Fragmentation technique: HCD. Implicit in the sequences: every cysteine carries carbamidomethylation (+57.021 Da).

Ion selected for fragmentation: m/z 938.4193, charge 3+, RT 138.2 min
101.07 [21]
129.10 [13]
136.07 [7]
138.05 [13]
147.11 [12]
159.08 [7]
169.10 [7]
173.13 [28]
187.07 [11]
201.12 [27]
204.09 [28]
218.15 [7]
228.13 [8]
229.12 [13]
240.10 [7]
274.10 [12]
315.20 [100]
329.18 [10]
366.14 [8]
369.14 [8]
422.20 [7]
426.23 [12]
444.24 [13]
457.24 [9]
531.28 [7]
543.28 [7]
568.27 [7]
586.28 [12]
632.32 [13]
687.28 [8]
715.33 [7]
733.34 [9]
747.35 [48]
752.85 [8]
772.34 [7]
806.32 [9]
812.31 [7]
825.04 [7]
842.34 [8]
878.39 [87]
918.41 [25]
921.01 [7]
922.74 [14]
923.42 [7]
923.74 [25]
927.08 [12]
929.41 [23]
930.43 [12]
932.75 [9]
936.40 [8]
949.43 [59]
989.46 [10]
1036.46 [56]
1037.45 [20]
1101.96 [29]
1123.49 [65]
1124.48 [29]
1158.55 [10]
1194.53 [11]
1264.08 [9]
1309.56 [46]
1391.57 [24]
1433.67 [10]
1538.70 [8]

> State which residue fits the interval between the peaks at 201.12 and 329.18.
The gap comes to 128.06. The residue that fits is glutamine (Q), residue mass 128.06.

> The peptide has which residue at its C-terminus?
It is lysine (K).

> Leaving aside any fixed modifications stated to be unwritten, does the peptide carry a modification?
Nope.

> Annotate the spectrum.
y1	147.11
y2	218.15
y3	315.20
y4	444.24
y5	531.28
y6	632.32
y7	747.35
y8	878.39
y9	949.43
y10	1036.46
y11	1123.49
y12	1194.53
y13	1309.56
b2	201.12
b3	329.18
b5	457.24
b6	586.28
b10	989.46
y1-H2O	129.10
y4-H2O	426.23
b6-H2O	568.27
b7-H2O	715.33
a2	173.13
p-NH3^3	932.75
int SA	159.08
int PA	169.10
int AD	187.07
int DI	229.12
int SAD	274.10
Imm-Q	101.07

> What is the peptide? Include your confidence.
* SLQGAEFGQAESADIDASSAMDTSEPAK 99%

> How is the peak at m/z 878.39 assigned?
Peak m/z 878.39 -> y8: the last 8 residues (MDTSEPAK), charge 1+.

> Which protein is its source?
26S proteasome non-ATPase regulatory subunit 4 (PSMD4, P55036), residues 294 to 321.